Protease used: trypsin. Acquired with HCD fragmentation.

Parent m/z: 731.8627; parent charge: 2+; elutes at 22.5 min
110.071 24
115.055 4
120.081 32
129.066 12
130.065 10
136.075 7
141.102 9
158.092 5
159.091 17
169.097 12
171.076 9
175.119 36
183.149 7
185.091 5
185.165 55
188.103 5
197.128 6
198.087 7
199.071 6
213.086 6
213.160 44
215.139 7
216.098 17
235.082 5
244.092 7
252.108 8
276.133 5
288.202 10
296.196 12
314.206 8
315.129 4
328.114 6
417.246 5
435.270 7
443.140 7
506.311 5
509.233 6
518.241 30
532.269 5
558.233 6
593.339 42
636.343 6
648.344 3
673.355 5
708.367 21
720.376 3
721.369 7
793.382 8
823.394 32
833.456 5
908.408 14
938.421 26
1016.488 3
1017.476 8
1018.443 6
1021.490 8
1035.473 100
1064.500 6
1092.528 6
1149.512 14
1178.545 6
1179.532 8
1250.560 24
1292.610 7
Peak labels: 1035.473 (y9); 185.165 (a2); 213.160 (b2); 593.339 (y5); 175.119 (y1); 823.394 (y7); 120.081 (immonium F); 518.241 (y9^2+); 938.421 (y8); 1250.560 (y11); 708.367 (y6); 216.098 (int. TN); 1149.512 (y10); 296.196 (b3-18); 288.202 (y2); 314.206 (b3); 435.270 (y3); 198.087 (int. TN-18); 443.140 (int. PDDD); 215.139 (int. LT); 328.114 (int. PDD); 213.086 (int. PD); 197.128 (int. LT-18); 1018.443 (y9-17); 509.233 (y9-18^2+); 158.092 (y1-17); 185.091 (int. PD-28); 188.103 (int. TN-28); 506.311 (y4)
Match: VLTNPDDDSAFLR
Assignment confidence: 99%
Could also be: none
Mods: none
Elemental formula: C63H99N17O23
Precursor error: +0.6 ppm
Matched intensity: 68%
Cleavages seen: 11 of 12
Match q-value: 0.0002
Measured neutral mass: 1461.711 Da
Residues whose order the peaks leave open: V1-L2